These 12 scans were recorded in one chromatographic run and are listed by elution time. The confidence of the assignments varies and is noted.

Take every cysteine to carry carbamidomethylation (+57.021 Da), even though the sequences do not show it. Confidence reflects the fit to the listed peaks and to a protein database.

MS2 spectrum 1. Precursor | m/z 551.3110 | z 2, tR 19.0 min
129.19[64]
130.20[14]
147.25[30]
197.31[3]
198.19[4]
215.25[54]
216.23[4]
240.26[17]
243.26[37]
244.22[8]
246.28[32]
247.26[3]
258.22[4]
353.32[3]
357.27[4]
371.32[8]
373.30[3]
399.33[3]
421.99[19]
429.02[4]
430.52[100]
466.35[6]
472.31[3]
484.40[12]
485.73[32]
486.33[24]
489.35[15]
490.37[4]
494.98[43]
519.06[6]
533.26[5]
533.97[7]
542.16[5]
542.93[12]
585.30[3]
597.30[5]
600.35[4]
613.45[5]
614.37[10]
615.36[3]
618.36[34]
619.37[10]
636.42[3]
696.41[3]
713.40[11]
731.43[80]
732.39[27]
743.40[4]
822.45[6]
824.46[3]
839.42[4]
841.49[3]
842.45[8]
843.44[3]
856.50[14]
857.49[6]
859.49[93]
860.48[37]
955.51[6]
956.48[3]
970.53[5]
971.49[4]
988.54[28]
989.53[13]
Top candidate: IEKLENEVK
Confidence in the match: probable
Fragment assignments: 839.42: b7-NH3, 841.49: y7-H2O, 842.45: y7-NH3, 859.49: y7, 955.51: b8, 970.53: y8-H2O, 971.49: y8-NH3, 988.54: y8

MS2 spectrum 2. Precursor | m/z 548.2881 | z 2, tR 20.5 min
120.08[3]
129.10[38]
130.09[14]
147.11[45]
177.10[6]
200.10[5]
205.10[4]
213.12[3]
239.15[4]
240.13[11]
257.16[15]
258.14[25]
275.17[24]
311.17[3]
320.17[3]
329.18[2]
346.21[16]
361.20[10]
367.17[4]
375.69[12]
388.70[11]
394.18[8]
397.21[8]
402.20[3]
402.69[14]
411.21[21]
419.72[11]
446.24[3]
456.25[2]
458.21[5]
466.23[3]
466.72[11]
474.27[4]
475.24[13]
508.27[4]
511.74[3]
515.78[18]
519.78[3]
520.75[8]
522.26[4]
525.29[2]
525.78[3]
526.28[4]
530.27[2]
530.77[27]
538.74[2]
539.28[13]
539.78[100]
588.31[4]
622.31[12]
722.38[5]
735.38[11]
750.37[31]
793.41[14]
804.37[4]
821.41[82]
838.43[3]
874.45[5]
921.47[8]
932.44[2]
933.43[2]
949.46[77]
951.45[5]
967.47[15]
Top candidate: GFRFNQAQK
Confidence in the match: secure
Fragment assignments: 120.08: F immonium, 129.10: y1-H2O, 130.09: y1-NH3, 147.11: y1, 177.10: a2, 200.10: int QA, 205.10: b2, 257.16: y2-H2O, 258.14: y2-NH3, 275.17: y2, 329.18: y3-NH3, 346.21: y3, 361.20: b3, 367.17: b6-NH3 2+, 375.69: b6 2+, 402.20: b7-H2O 2+, 402.69: b7-NH3 2+, 411.21: b7 2+, 446.24: y7 2+, 456.25: y4-H2O, 466.23: b8-H2O 2+, 466.72: b8-NH3 2+, 474.27: y4, 475.24: b8 2+, 508.27: b4, 519.78: y8 2+, 539.28: precursor-H2O 2+, 539.78: precursor-NH3 2+, 588.31: y5, 622.31: b5, 722.38: a6, 735.38: y6, 750.37: b6, 793.41: a7, 804.37: b7-NH3, 821.41: b7, 874.45: y7-NH3, 921.47: a8, 932.44: b8-NH3, 949.46: b8

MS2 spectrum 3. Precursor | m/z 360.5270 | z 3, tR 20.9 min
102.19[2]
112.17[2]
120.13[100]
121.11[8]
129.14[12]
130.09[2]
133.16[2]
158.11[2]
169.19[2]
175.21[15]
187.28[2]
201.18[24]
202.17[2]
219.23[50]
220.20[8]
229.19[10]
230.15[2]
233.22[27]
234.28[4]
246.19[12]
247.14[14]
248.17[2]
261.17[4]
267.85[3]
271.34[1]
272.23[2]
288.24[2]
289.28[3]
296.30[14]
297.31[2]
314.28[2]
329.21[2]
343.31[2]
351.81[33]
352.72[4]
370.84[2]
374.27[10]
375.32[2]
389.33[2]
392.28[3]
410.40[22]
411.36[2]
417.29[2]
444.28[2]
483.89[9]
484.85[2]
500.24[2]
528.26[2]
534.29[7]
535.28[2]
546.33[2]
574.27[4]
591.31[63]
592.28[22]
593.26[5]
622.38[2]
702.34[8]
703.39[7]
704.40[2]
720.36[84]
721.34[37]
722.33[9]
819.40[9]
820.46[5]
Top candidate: LFVEGCKAR
Confidence in the match: probable
Fragment assignments: 534.29: y4, 574.27: y5-NH3, 591.31: y5, 702.34: y6-H2O, 720.36: y6, 819.40: y7

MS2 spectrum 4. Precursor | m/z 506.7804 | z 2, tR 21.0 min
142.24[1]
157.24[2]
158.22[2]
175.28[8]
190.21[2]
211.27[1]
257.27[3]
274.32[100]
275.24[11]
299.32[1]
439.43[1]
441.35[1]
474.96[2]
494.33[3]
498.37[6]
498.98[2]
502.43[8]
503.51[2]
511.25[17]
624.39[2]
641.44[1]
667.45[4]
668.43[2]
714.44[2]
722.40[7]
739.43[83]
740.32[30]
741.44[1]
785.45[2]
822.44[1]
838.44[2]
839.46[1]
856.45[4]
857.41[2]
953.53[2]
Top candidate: RAAPDLDVR
Confidence in the match: probable
Fragment assignments: 838.44: b8, 856.45: y8

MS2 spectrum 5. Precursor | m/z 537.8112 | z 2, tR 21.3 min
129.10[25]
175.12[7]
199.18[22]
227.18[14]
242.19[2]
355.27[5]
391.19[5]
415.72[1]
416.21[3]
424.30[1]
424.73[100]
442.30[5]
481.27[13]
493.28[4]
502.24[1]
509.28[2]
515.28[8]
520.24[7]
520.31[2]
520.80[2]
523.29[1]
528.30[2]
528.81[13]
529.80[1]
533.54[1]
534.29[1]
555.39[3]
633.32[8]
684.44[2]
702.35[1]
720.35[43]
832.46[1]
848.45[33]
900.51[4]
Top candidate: LIKSLETDR
Confidence in the match: secure
Fragment assignments: 175.12: y1, 199.18: a2, 227.18: b2, 242.19: int IK, 355.27: b3, 391.19: y3, 415.72: y7-H2O 2+, 416.21: y7-NH3 2+, 424.30: b4-H2O, 424.73: y7 2+, 442.30: b4, 481.27: y8 2+, 520.24: y4, 555.39: b5, 633.32: y5, 720.35: y6, 848.45: y7, 900.51: b8

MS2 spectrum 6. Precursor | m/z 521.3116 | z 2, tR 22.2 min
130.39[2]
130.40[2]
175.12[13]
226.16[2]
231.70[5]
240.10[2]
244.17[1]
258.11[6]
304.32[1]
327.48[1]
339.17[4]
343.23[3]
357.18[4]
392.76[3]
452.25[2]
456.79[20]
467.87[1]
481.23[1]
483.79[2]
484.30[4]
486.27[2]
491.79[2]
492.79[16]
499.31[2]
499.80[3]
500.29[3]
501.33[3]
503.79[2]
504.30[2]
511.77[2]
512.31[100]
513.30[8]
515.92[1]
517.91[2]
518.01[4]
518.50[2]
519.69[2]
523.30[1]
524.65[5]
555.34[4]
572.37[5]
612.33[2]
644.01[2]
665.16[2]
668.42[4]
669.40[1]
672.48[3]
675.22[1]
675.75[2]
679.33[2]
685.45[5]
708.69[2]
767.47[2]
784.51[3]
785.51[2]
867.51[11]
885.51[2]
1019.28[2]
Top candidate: EQVLAAVRR
Confidence in the match: secure
Fragment assignments: 175.12: y1, 240.10: b2-H2O, 258.11: b2, 339.17: b3-H2O, 343.23: y6 2+, 357.18: b3, 392.76: y7 2+, 452.25: b4-H2O, 456.79: y8 2+, 484.30: y4-NH3, 501.33: y4, 512.31: precursor-H2O 2+, 555.34: y5-NH3, 572.37: y5, 612.33: b6, 668.42: y6-NH3, 685.45: y6, 784.51: y7, 867.51: b8

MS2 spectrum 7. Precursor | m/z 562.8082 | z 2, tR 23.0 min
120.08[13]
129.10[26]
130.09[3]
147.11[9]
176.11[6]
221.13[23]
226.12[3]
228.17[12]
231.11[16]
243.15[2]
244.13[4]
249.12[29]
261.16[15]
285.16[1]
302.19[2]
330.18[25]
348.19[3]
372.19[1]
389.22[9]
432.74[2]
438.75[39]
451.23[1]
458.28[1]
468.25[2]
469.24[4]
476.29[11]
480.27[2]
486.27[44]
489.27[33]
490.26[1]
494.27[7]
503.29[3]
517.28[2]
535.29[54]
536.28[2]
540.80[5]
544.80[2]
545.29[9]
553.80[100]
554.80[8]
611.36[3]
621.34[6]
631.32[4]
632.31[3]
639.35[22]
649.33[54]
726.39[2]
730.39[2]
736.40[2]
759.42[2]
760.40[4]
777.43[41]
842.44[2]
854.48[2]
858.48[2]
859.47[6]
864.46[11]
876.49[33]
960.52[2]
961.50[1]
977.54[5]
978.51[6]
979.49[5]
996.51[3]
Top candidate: FTVKYPQNK
Confidence in the match: secure
Fragment assignments: 120.08: F immonium, 129.10: y1-H2O, 130.09: y1-NH3, 147.11: y1, 221.13: a2, 226.12: int PQ, 228.17: int VK, 231.11: b2-H2O, 243.15: y2-H2O, 244.13: y2-NH3, 249.12: b2, 261.16: y2, 330.18: b3-H2O, 348.19: b3, 372.19: y3-NH3, 389.22: y3, 432.74: b7 2+, 438.75: y7 2+, 458.28: b4-H2O, 468.25: y4-H2O, 469.24: y4-NH3, 476.29: b4, 480.27: y8-H2O 2+, 486.27: y4, 489.27: y8 2+, 517.28: int KYPQ, 553.80: precursor-H2O 2+, 611.36: a5, 621.34: b5-H2O, 632.31: y5-NH3, 639.35: b5, 649.33: y5, 736.40: b6, 760.40: y6-NH3, 777.43: y6, 859.47: y7-NH3, 864.46: b7, 876.49: y7, 960.52: y8-NH3, 977.54: y8, 978.51: b8

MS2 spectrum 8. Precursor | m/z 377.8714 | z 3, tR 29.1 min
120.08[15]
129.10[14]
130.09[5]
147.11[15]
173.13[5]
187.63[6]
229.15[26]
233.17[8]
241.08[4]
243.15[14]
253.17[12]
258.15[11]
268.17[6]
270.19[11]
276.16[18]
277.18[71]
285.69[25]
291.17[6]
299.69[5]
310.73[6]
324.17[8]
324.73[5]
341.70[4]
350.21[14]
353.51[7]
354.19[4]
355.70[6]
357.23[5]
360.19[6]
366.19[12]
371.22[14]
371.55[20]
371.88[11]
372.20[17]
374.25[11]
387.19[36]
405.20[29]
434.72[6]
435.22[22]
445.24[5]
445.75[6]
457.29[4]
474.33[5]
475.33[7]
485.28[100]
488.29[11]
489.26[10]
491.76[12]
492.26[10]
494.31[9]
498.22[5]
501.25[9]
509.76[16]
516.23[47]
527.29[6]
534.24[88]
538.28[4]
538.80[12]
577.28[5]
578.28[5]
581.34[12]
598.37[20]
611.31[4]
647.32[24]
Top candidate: LRSQLEEEK
Confidence in the match: secure
Fragment assignments: 129.10: y1-H2O, 130.09: y1-NH3, 147.11: y1, 243.15: b4 2+, 253.17: b2-NH3, 258.15: y2-H2O, 270.19: b2, 276.16: y2, 291.17: b5-NH3 2+, 299.69: b5 2+, 324.17: y5 2+, 355.70: b6-NH3 2+, 357.23: b3, 372.20: precursor-NH3 3+, 387.19: y3-H2O, 405.20: y3, 457.29: a4, 485.28: b4, 501.25: y8-NH3 2+, 509.76: y8 2+, 516.23: y4-H2O, 534.24: y4, 581.34: b5-NH3, 598.37: b5, 647.32: y5

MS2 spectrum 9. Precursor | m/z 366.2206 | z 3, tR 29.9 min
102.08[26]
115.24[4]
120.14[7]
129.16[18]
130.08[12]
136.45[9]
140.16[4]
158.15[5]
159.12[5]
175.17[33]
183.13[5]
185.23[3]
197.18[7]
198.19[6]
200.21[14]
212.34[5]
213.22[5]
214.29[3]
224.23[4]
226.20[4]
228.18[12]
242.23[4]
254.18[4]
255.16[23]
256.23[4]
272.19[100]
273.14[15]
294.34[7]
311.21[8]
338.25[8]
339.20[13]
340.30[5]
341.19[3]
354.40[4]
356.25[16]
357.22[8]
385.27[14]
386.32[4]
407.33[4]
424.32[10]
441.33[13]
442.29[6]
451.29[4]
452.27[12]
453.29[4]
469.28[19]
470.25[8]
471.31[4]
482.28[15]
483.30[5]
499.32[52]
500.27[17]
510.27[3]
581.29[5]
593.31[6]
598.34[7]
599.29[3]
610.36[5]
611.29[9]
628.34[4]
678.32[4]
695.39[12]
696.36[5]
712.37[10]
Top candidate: KLNLENIPR
Confidence in the match: uncertain
Fragment assignments: 339.20: b3-NH3, 482.28: y4-NH3, 628.34: y5

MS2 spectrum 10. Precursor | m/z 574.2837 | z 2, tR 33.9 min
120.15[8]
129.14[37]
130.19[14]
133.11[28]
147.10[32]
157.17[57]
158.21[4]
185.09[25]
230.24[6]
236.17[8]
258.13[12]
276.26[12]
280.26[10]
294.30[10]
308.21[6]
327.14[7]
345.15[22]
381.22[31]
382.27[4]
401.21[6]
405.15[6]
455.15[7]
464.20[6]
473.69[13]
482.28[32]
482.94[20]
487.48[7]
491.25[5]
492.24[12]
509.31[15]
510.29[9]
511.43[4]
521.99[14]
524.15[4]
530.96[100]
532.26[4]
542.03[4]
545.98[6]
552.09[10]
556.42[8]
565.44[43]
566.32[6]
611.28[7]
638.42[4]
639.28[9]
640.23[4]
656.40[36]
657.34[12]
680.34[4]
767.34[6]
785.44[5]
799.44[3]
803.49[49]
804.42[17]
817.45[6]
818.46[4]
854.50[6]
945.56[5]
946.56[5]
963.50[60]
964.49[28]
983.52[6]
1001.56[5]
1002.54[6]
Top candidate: SPCFFKSFK
Confidence in the match: uncertain
Fragment assignments: 509.31: y4, 785.44: y6-H2O

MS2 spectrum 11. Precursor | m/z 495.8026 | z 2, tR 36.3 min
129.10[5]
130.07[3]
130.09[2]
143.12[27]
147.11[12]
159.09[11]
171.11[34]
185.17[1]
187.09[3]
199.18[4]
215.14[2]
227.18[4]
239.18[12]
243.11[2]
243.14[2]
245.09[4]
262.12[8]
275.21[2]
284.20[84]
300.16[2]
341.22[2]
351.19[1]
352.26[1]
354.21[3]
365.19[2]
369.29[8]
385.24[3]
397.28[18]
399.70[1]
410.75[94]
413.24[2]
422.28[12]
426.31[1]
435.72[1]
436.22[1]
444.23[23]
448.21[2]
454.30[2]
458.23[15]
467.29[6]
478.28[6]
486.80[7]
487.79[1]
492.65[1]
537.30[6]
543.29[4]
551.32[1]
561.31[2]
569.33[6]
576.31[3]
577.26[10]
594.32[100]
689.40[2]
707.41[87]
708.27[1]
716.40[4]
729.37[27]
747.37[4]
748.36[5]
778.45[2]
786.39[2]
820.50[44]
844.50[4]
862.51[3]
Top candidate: GLLLGDFKK
Confidence in the match: secure
Fragment assignments: 129.10: y1-H2O, 130.09: y1-NH3, 143.12: a2, 147.11: y1, 171.11: b2, 199.18: int LL-CO, 227.18: int LL, 275.21: y2, 284.20: b3, 354.21: y6 2+, 369.29: a4, 397.28: b4, 410.75: y7 2+, 422.28: y3, 426.31: a5, 454.30: b5, 467.29: y8 2+, 537.30: y4, 551.32: b6-H2O, 569.33: b6, 576.31: y5-H2O, 594.32: y5, 689.40: y6-H2O, 707.41: y6, 716.40: b7, 820.50: y7, 844.50: b8

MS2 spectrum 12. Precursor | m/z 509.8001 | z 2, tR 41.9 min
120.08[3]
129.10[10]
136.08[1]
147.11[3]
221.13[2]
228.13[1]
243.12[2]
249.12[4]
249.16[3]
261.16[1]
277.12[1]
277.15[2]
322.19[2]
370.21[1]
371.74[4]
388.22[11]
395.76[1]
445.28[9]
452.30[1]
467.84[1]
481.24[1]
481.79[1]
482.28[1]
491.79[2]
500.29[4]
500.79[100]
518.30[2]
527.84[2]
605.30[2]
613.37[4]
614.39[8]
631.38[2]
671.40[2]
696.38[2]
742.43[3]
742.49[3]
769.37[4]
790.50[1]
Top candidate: EFKLLPGSK
Confidence in the match: secure
Fragment assignments: 120.08: F immonium, 129.10: y1-H2O, 147.11: y1, 249.12: a2, 277.12: b2, 370.21: y4-H2O, 371.74: y7 2+, 388.22: y4, 445.28: y8 2+, 500.29: b4-H2O, 500.79: precursor-H2O 2+, 518.30: b4, 613.37: b5-H2O, 614.39: y6, 631.38: b5, 742.49: y7

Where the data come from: Conditions of this sample: run type: standard. Fragmentation was done with HCD. The peptides are synthetic standards.